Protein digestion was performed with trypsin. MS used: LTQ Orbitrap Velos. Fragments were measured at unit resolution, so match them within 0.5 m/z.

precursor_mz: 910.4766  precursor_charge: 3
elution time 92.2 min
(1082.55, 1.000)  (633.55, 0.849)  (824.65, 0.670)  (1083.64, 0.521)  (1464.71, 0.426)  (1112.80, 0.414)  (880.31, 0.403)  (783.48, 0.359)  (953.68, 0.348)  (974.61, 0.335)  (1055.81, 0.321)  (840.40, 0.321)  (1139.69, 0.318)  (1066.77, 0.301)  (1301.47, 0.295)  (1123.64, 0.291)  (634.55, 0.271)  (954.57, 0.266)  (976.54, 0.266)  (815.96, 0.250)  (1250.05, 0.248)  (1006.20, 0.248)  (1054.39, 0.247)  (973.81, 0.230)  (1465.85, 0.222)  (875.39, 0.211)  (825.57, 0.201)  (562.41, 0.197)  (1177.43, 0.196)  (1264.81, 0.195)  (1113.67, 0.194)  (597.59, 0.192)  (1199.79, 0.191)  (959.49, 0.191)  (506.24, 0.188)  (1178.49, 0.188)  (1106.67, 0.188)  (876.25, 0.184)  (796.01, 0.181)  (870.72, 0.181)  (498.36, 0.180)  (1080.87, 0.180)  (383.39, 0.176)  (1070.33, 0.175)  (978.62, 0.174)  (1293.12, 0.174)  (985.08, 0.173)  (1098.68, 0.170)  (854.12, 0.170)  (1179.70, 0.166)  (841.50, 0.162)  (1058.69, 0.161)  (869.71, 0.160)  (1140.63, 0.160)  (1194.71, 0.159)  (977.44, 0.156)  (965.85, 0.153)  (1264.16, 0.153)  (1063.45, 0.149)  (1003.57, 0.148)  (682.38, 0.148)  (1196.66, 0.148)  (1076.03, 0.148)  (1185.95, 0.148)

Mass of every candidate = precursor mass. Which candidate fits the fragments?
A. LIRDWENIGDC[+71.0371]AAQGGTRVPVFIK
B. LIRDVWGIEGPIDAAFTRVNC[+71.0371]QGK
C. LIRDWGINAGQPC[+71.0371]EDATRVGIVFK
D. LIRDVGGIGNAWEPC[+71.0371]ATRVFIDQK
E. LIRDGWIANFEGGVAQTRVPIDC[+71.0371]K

Candidate B, LIRDVWGIEGPIDAAFTRVNC[+71.0371]QGK. For the b and y ions, the match counts are 5 for A, 24 for B, 7 for C, 8 for D and 3 for E.

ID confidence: 85%
Explained peaks: 1082.55 [b9], 633.55 [y11++], 824.65 [y15++], 1083.64 [b9 M+1], 1464.71 [b13], 1112.80 [b20++], 783.48 [b6], 953.68 [b8], 1055.81 [b19++], 840.40 [b7], 1139.69 [b10], 1066.77 [y19++], 1123.64 [y9], 954.57 [b8 M+1], 976.54 [y8], 1006.20 [b18++], 1465.85 [b13 M+1], 875.39 [y7], 562.41 [y9++], 1199.79 [b21++], 959.49 [y8-NH3], 506.24 [y4], 796.01 [y14++], 498.36 [b4], 383.39 [b3], 841.50 [b7 M+1], 1140.63 [b10 M+1], 1194.71 [y10], 977.44 [y8 M+1]